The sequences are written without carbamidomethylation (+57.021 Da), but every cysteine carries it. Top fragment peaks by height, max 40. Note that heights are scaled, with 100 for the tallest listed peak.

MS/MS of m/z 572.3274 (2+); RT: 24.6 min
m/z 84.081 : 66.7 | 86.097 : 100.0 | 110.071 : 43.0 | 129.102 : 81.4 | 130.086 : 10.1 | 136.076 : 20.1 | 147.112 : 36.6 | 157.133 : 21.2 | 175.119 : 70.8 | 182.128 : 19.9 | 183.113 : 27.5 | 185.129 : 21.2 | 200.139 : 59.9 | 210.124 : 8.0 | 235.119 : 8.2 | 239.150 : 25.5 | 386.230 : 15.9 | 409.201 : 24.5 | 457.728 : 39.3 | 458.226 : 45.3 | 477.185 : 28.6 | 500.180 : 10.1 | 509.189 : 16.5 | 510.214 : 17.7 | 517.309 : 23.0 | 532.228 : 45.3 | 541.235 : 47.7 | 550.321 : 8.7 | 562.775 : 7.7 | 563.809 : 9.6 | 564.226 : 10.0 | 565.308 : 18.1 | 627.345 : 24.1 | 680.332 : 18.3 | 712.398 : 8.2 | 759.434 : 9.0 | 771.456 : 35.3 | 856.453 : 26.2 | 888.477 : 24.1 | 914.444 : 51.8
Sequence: VRELETQLR
Match probability: 99%
Mods: none; Formula: C48H86N16O16; Theoretical neutral mass: 1142.6408 Da; Error: -0.5 ppm; Precursor neutral mass: 1142.640 Da
Labelled peaks: y1 at 175.119, y4 at 517.309, y6 at 759.434, y7 at 888.477, b5 at 627.345, b7 at 856.453, b2-NH3 at 239.150, p-NH3++ at 563.809, immonium L/I at 86.097

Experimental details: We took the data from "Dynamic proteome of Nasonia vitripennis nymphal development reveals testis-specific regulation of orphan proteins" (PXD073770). Sampled organism(s): Nasonia vitripennis. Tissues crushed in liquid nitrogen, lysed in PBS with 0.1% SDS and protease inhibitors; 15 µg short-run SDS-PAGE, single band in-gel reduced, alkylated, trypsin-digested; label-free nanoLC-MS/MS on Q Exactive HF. Proteolysis: trypsin. Acquisition was done on Q Exactive HF.